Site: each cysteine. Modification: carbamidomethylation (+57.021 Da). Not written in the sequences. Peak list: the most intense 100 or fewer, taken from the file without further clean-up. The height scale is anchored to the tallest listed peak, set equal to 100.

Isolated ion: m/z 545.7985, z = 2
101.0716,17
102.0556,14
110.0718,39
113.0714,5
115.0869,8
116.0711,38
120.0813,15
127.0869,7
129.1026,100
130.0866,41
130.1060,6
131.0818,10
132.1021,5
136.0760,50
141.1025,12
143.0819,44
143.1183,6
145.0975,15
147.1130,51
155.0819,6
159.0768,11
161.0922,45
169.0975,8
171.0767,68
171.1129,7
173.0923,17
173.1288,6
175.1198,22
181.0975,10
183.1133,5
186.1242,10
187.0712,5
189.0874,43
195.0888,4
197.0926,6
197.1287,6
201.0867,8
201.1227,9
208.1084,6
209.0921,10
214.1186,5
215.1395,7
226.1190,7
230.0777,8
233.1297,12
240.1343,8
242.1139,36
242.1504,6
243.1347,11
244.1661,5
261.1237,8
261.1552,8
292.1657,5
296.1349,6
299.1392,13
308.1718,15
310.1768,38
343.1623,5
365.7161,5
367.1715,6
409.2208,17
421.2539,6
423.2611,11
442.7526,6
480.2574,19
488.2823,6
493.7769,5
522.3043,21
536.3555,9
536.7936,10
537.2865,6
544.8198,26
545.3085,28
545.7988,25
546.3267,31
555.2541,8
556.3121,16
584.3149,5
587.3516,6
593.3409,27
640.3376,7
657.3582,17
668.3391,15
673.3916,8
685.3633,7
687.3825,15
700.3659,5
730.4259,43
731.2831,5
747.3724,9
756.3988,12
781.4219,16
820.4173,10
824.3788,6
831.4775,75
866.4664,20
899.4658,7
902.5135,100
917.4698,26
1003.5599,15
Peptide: STATGHLIYK
Estimated probability: 99%
Modified residues: none
Formula: C49H79N13O15
Matched intensity: 57%
Backbone bonds with an ion: 8 of 9
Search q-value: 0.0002
From protein: Elongation factor 1-alpha 1 (TEF1, P86934)
Protein positions: 21-30
Organism: Trypanosoma brucei
Precursor neutral mass: 1089.582 Da
Annotation: y1 +K 147.1130, y2 +Y 310.1768, y3 +I 423.2611, y6 +GHL 730.4259, y6²⁺ 365.7161, y7 +T 831.4775, y8 +A 902.5135, y9 +T 1003.5599, b2 +ST 189.0874, b6 555.2541, b7 +L 668.3391, b8 +I 781.4219, y1-H2O 129.1026, y1-NH3 130.0866, y2-H2O 292.1657, y8-H2O²⁺ 442.7526, b2-H2O 171.0767, b3-H2O 242.1139, b4-H2O 343.1623, a2 161.0922, precursor-H2O²⁺ 536.7936, precursor-NH3²⁺ 537.2865, precursor²⁺ 545.7988, internal-TG-CO 131.0818, internal-TA-CO 145.0975, internal-TA-H2O 155.0819, internal-TG 159.0768, internal-TA 173.0923, internal-GH 195.0888, internal-TGH 296.1349, internal-GHL 308.1718, internal-ATGH 367.1715, internal-TGHL 409.2208, internal-GHLI 421.2539, imm(H) 110.0718, imm(Y) 136.0760, y1-H2O+i 130.1060

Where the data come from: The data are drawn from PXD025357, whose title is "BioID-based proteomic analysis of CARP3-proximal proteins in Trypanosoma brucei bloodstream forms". Sample origin: Trypanosoma brucei. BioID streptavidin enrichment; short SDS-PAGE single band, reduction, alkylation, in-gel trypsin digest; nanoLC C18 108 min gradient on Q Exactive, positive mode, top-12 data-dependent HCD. The sample: material: cells; time: bloodstream form. Proteolytic enzyme: trypsin. Data acquired on Q Exactive. Fragments with a clear isotope pattern were recalculated as singly charged ions.